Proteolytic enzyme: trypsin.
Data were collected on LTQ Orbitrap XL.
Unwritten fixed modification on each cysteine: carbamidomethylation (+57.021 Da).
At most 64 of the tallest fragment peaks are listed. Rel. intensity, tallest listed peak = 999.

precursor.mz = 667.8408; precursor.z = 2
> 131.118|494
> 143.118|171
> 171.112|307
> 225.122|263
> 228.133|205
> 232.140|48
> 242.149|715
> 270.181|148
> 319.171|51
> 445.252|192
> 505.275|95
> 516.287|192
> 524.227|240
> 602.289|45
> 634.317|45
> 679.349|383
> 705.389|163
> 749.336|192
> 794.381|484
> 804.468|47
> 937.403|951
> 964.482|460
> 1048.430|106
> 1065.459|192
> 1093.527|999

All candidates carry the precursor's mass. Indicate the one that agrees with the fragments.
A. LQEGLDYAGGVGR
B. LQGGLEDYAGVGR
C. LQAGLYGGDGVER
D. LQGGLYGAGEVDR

A, which is LQEGLDYAGGVGR. Counting the matched b and y ions gives 8 for A, 3 for B, 2 for C and 2 for D.

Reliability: very high
Fragment assignments: [(143.118, "internal GL-CO"), (171.112, "internal GL"), (225.122, "b2-NH3+"), (232.140, "y2+"), (242.149, "b2+"), (445.252, "y5+"), (516.287, "y6+"), (602.289, "y12-H2O++"), (679.349, "y7+"), (794.381, "y8+"), (964.482, "y10+"), (1093.527, "y11+")]